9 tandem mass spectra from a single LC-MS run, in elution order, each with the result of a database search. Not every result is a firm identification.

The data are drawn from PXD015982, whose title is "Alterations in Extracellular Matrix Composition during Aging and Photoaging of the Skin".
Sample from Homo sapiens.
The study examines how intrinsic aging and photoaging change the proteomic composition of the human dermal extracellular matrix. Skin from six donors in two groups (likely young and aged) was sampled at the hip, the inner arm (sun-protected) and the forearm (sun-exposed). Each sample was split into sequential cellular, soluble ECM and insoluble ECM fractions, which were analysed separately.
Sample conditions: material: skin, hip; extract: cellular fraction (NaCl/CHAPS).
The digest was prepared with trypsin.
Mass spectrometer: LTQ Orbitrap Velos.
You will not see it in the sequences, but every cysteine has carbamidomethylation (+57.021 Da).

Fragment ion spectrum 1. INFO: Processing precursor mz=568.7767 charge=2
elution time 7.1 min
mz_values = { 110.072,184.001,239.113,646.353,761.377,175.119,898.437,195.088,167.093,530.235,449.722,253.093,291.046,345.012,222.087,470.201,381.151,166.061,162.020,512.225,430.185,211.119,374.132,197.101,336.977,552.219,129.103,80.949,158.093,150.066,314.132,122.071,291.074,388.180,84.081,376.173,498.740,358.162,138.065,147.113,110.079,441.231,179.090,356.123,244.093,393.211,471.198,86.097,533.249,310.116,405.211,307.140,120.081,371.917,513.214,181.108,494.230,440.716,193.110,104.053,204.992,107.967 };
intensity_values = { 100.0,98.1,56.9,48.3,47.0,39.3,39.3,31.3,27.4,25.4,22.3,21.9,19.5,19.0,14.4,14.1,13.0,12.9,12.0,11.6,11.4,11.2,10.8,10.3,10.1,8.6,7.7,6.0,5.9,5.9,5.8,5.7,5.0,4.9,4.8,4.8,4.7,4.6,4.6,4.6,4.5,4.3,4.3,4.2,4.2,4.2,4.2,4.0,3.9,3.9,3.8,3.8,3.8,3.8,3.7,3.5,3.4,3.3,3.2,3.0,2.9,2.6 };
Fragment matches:
| m/z | ion |
|---|---|
| 175.119 | y1 +R |
| 405.211 | y3 +TE |
| 646.353 | y6 +GAI |
| 761.377 | y7 +D |
| 898.437 | y8 +H |
| 449.722 | y8^2 |
| 239.113 | b2 +TH |
| 376.173 | b3 +H |
| 158.093 | y1-NH3 |
| 388.180 | y3-NH3 |
| 440.716 | y8-H2O^2 |
| 358.162 | b3-H2O |
| 211.119 | a2 |
| 244.093 | int. DGA |
| 253.093 | int. HD |
| 310.116 | int. HDG |
| 381.151 | int. HDGA |
| 86.097 | imm(L/I) |
| 110.072 | imm(H) |
Suggested sequence: THHDGAITER, 99%
Molecular formula: C46H73N17O17 | Order not shown by the fragments: T1-H2, G5-I7, T8-E9

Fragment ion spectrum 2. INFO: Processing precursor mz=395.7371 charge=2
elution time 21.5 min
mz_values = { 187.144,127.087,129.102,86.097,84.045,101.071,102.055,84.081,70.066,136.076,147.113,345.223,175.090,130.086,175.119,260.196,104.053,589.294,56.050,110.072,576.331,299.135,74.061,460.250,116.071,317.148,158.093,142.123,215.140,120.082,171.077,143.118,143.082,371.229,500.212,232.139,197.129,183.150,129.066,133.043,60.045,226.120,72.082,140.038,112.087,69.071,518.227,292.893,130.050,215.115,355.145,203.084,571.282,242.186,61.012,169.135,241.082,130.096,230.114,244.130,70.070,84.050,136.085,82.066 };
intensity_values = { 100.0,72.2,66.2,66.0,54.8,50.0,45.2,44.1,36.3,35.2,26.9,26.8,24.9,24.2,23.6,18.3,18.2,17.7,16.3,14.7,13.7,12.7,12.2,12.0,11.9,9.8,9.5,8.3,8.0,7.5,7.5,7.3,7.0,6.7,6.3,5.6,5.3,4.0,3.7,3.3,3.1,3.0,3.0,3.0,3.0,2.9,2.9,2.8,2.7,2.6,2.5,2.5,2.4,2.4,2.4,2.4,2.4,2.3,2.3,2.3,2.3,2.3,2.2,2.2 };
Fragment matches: none
Suggested sequence: no confident match

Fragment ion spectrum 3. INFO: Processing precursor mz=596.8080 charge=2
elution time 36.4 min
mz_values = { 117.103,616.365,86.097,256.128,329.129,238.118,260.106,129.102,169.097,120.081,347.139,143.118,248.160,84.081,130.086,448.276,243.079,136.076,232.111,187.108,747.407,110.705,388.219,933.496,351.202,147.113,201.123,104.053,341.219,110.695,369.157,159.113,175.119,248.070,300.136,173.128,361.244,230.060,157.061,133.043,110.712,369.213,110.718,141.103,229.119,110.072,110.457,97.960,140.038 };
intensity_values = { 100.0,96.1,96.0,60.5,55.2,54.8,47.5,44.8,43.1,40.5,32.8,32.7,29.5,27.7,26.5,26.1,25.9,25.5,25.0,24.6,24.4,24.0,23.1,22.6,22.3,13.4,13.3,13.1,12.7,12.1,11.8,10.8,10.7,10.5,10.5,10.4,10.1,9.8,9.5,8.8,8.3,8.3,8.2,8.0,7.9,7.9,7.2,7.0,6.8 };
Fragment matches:
| m/z | ion |
|---|---|
| 147.113 | y1 +K |
| 248.160 | y2 +T |
| 361.244 | y3 +I |
| 448.276 | y4 +S |
| 616.365 | y6 +PA |
| 747.407 | y7 +M |
| 260.106 | b2 +VC |
| 347.139 | b3 +S |
| 129.102 | y1-H2O |
| 130.086 | y1-NH3 |
| 329.129 | b3-H2O |
| 232.111 | a2 |
| 141.103 | int. PA-CO |
| 159.113 | int. SV-CO |
| 169.097 | int. PA |
| 173.128 | int. SI-CO |
| 187.108 | int. SV |
| 201.123 | int. SI |
| 230.060 | int. CS-H2O |
| 238.118 | int. PAS-H2O |
| 248.070 | int. CS |
| 256.128 | int. PAS |
| 300.136 | int. MPA |
| 369.213 | int. PASI |
| 84.081 | imm(K-NH3) |
| 86.097 | imm(L/I) |
| 104.053 | imm(M) |
| 133.043 | imm(C(cam)) |
Suggested sequence: VCSVMPASITK, 99%
Molecular formula: C50H89N13O16S2 | Order not shown by the fragments: V1-C2, P6-A7

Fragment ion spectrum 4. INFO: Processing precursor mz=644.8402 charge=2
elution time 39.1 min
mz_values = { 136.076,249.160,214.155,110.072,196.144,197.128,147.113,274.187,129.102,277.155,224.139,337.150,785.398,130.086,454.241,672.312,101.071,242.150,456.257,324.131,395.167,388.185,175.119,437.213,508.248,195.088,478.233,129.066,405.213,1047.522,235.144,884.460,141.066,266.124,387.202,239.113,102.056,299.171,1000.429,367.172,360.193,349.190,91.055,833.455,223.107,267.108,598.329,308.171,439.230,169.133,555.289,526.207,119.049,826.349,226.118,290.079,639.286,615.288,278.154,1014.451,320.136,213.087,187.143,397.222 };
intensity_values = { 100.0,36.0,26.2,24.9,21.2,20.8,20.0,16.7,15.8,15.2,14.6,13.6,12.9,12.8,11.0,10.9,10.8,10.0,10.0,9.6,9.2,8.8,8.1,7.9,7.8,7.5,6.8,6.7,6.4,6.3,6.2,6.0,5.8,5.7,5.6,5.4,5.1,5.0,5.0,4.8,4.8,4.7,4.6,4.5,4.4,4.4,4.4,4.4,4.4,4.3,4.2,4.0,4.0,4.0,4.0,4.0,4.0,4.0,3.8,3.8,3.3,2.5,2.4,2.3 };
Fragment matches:
| m/z | ion |
|---|---|
| 147.113 | y1 +K |
| 278.154 | y2 +M |
| 349.190 | y3 +A |
| 478.233 | y4 +E |
| 615.288 | y5 +H |
| 672.312 | y6 +G |
| 785.398 | y7 +L |
| 884.460 | y8 +V |
| 1047.522 | y9 +Y |
| 242.150 | b2 +QL |
| 405.213 | b3 +Y |
| 129.102 | y1-H2O |
| 130.086 | y1-NH3 |
| 224.139 | b2-H2O |
| 387.202 | b3-H2O |
| 388.185 | b3-NH3 |
| 397.222 | b7-H2O^2 |
| 101.071 | a1 |
| 214.155 | a2 |
| 195.088 | int. GH |
| 239.113 | int. HE-CO |
| 249.160 | int. LY-CO |
| 267.108 | int. HE |
| 277.155 | int. LY |
| 308.171 | int. LGH |
| 324.131 | int. GHE |
| 395.167 | int. GHEA |
| 437.213 | int. LGHE |
| 102.056 | imm(E) |
| 110.072 | imm(H) |
| 136.076 | imm(Y) |
Suggested sequence: QLYVLGHEAMK, 99%
Molecular formula: C58H93N15O16S | Order not shown by the fragments: Q1-L2

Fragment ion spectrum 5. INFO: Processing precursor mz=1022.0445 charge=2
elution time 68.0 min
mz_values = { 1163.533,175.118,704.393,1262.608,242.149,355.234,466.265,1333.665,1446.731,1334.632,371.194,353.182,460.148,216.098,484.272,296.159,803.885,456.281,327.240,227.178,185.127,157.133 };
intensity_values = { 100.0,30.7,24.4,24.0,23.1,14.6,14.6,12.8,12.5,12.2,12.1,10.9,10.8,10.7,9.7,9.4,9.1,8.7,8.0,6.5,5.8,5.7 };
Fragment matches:
| m/z | ion |
|---|---|
| 175.118 | y1 +R |
| 704.393 | y6 |
| 1163.533 | y10 |
| 1262.608 | y11 +V |
| 1333.665 | y12 +A |
| 1446.731 | y13 +L |
| 371.194 | b4 |
| 484.272 | b5 +L |
| 296.159 | b3-H2O |
| 353.182 | b4-H2O |
| 466.265 | b5-H2O |
| 456.281 | a5 |
| 157.133 | int. IA-CO |
| 185.127 | int. IA |
| 227.178 | int. LL |
| 242.149 | int. IAG |
| 355.234 | int. IAGL |
| 460.148 | int. PSCD |
Suggested sequence: EIAGLLLAVPSCDISLTDR, 90%
Molecular formula: C88H151N23O30S | Order not shown by the fragments: E1-G4, P10-D13, I14-D18

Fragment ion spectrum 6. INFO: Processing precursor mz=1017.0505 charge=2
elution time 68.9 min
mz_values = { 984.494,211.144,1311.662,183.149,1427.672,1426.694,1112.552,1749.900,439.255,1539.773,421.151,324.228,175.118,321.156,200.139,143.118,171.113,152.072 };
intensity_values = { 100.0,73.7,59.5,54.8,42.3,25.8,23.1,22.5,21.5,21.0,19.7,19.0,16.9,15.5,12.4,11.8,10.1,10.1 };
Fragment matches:
| m/z | ion |
|---|---|
| 175.118 | y1 +R |
| 984.494 | y7 |
| 1112.552 | y8 +Q |
| 1311.662 | y10 +AQ |
| 1426.694 | y11 +D |
| 1539.773 | y12 +L |
| 1749.900 | y14 +PL |
| 171.113 | b2 +AV |
| 321.156 | y2-NH3 |
| 143.118 | a2 |
| 183.149 | int. LP-CO |
| 211.144 | int. LP |
| 324.228 | int. LPL |
| 421.151 | int. PCY |
| 439.255 | int. PLLD |
Suggested sequence: AVLPLLDAQQPCYLLYR, 99%
Molecular formula: C94H149N23O25S | Order not shown by the fragments: A1-V2, P4-L5, A8-Q9, P11-Y16

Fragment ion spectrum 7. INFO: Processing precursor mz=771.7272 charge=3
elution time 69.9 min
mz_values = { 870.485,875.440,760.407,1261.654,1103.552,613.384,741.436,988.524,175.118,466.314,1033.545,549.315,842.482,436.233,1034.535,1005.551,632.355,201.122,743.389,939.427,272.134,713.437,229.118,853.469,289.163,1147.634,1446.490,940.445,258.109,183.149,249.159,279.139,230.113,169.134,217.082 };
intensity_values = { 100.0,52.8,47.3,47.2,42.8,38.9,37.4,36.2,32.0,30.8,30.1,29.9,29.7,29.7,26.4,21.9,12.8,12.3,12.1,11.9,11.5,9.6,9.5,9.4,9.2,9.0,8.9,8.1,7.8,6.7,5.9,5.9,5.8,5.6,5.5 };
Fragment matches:
| m/z | ion |
|---|---|
| 175.118 | y1 +R |
| 289.163 | y2 +N |
| 436.233 | y3 +F |
| 549.315 | y4 +I |
| 939.427 | y7 +DQM[Oxidation] |
| 466.314 | b4 |
| 613.384 | b5 +F |
| 741.436 | b6 +Q |
| 870.485 | b7 +E |
| 1033.545 | b8 +Y |
| 1261.654 | b10 +LD |
| 272.134 | y2-NH3 |
| 632.355 | y5-CH4SO |
| 760.407 | y6-CH4SO |
| 875.440 | y7-CH4SO |
| 988.524 | y8-CH4SO |
| 1103.552 | y9-CH4SO |
| 853.469 | b7-NH3 |
| 1005.551 | a8 |
| 201.122 | int. LD-CO |
| 229.118 | int. LD |
| 230.113 | int. QE-CO |
| 258.109 | int. QE |
Suggested sequence: RPVLFQEYLDIDQM[Oxidation]IFNR, 99%
Molecular formula: C105H161N27O30S | Order not shown by the fragments: R1-L4, L9-D10, D12-M14

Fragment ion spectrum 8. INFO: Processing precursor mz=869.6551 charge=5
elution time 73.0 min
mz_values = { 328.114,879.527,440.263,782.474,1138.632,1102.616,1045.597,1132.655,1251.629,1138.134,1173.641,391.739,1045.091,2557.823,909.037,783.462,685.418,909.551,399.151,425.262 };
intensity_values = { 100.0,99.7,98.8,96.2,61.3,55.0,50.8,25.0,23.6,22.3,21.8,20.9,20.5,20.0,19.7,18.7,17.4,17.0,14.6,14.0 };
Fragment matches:
| m/z | ion |
|---|---|
| 425.262 | y3 +LHR |
| 685.418 | y5 +FL |
| 782.474 | y6 +P |
| 391.739 | y6^2 |
| 879.527 | y7 +P |
| 440.263 | y7^2 |
| 1132.655 | y10 +PGV |
| 1045.091 | y18^2 |
| 1102.616 | y19^2 +D |
| 1138.134 | y20^2 +A |
| 1173.641 | y21^2 +A |
| 328.114 | int. PDD |
| 399.151 | int. PDDA |
| 1045.597 | y18^2+i |
Suggested sequence: AM[Oxidation]AVLTDHPYASLTLPDDAAADCLFLRPGLPGVPPFLLHR, 60%

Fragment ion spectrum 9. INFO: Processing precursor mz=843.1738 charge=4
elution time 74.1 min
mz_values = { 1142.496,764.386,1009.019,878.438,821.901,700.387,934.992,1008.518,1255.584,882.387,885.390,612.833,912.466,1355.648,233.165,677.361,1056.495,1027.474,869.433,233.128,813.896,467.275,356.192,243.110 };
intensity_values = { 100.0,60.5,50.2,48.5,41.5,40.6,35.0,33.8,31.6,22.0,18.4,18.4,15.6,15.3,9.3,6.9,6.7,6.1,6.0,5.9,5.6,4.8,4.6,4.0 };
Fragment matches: none
Suggested sequence: unidentified